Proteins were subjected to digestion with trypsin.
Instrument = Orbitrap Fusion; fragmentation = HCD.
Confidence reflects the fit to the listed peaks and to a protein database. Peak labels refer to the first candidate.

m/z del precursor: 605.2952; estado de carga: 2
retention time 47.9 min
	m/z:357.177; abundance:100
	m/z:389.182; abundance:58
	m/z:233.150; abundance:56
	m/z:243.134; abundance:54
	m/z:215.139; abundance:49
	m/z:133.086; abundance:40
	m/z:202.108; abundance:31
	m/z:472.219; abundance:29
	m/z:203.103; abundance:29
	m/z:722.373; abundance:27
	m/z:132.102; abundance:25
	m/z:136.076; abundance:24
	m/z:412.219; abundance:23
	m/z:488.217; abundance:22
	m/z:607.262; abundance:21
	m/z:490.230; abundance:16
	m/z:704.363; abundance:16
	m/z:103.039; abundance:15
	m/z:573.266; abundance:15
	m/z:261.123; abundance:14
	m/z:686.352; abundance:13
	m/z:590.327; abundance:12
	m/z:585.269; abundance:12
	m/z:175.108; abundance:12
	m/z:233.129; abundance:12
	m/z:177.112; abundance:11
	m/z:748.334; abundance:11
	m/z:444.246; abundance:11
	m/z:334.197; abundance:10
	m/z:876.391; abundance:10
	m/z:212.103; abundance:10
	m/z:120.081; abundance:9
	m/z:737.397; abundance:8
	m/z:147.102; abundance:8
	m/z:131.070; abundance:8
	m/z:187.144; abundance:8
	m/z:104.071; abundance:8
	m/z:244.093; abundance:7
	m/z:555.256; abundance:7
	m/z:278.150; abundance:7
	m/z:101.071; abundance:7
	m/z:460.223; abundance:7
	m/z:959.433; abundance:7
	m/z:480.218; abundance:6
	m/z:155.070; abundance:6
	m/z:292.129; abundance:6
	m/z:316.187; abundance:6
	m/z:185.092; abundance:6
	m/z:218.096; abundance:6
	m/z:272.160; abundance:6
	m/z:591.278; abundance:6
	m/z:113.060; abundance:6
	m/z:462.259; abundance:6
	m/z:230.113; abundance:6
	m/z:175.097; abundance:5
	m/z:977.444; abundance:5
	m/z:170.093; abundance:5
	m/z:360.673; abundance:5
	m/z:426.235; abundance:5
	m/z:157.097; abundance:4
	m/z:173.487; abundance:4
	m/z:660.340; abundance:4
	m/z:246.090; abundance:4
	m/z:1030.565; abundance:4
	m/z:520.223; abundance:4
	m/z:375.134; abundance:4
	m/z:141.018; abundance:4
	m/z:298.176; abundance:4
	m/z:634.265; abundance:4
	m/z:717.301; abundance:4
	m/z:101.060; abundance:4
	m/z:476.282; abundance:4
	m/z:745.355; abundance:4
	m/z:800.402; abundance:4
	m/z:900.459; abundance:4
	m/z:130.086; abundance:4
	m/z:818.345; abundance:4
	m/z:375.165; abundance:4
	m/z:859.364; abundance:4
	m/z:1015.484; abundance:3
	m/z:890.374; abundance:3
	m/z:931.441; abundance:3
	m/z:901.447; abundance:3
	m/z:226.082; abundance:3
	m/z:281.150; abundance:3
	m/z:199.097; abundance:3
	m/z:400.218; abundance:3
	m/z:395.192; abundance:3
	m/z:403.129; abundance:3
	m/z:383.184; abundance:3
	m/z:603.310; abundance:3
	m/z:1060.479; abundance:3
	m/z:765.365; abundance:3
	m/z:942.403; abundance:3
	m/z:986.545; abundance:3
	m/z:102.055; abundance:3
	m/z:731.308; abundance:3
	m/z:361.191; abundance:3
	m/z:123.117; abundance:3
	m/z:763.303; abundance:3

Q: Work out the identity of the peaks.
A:
immonium Q: 101.071
immonium E: 102.055
y1: 132.102
immonium Y: 136.076
TT-CO internal: 175.108
TT-H2O internal: 185.092
TT internal: 203.103
QT-H2O internal: 212.103
a2: 215.139
NM-CO internal: 218.096
EN-H2O internal: 226.082
QT internal: 230.113
PY-CO internal: 233.129
y2: 233.150
b2: 243.134
EN internal: 244.093
NM internal: 246.090
PY internal: 261.123
YQ internal: 292.129
y3-H2O: 316.187
y3: 334.197
b3: 357.177
ENM internal: 375.134
PYQ internal: 389.182
y4-H2O: 444.246
a4: 460.223
y4: 462.259
b4: 488.217
PYQT internal: 490.230
MPYQ internal: 520.223
b5: 585.269
PYQTT internal: 591.278
y6-H2O: 704.363
y6: 722.373
b6-NH3: 731.308
b6: 748.334
b7-NH3: 859.364
b7: 876.391
b8-H2O: 959.433
b8: 977.444
b9-H2O: 1060.479

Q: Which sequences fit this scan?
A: IENMPYQTTL 0.99

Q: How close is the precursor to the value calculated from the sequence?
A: +0.9 ppm, based on a calculated m/z of 605.2946.